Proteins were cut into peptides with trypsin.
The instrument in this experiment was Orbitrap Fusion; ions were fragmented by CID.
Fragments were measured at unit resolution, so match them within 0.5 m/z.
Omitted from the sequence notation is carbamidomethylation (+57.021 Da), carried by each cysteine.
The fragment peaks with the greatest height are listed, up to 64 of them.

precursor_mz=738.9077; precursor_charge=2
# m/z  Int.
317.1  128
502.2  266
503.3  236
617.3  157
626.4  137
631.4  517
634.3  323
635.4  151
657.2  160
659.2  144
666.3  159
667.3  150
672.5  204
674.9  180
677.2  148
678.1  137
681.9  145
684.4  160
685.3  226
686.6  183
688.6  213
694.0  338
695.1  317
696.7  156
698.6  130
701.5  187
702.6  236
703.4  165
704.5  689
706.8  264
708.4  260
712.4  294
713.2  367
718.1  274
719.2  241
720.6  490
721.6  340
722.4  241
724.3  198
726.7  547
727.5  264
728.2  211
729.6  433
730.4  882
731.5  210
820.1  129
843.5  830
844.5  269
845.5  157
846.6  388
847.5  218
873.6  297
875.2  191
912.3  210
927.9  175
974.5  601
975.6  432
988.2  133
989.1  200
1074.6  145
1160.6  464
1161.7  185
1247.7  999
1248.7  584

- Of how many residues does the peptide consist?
  It has 12 residues.

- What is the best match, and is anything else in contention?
  TKSWMLVEVVER
Conf.: 99%
Alternatives: none close

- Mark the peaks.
  m/z 317.1: b3
m/z 502.2: y4
m/z 503.3: b4
m/z 617.3: b5-NH3
m/z 631.4: y5
m/z 634.3: b5
m/z 635.4: b5 13C
m/z 688.6: y11^2+
m/z 712.4: y6-H2O
m/z 729.6: precursor-H2O^2+
m/z 730.4: y6
m/z 731.5: y6 13C
m/z 843.5: y7
m/z 844.5: y7 13C
m/z 846.6: b7
m/z 847.5: b7 13C
m/z 974.5: y8
m/z 1074.6: b9
m/z 1160.6: y9
m/z 1161.7: y9 13C
m/z 1247.7: y10
m/z 1248.7: y10 13C

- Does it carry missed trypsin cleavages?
  The sequence shows 1: after K2.

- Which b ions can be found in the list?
  b3, b4, b5, b7 and b9.

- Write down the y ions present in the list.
  y4, y5, y6, y7, y8, y9, y10 and y11.